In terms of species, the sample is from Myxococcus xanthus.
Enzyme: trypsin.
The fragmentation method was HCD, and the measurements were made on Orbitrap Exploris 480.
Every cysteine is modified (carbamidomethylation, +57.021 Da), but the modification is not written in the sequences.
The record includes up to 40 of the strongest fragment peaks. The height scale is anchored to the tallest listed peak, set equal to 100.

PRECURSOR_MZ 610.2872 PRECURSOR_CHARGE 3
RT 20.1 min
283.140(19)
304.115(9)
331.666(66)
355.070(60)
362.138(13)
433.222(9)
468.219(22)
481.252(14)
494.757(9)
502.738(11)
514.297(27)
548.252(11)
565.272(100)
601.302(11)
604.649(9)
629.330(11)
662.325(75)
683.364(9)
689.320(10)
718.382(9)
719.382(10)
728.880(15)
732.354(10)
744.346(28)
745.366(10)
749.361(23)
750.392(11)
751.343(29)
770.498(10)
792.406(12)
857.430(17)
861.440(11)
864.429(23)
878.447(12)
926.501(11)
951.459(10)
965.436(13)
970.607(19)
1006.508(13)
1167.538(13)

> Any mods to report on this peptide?
No, none.

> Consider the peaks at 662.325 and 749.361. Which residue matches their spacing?
Delta = 87.036; match: serine (S) (residue mass 87.032).

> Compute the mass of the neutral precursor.
The neutral mass is 1827.840 Da, from (m/z − 1.00728) × 3.

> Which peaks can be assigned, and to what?
b5 = 565.27 | y6 = 662.33 | y6^2 = 331.67 | b6 = 751.34 | b7 = 864.43 | y7 = 749.36 | y4 = 468.22 | y5^2 = 283.14 | b10 = 1167.54 | y9 = 965.44 | y5-NH3 = 548.25 | b8 = 951.46 | int SES = 304.12 | int PPTH = 433.22

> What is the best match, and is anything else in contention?
#1 SKGYEWLSESPPPTHN, high, 99%

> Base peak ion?
The peak at m/z 565.272 is the ion b5, which here means the first 5 residues (SKGYE), charge 1+.

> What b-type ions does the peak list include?
b5, b6, b7, b8 and b10.

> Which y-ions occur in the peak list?
y4, y5, y6, y7 and y9.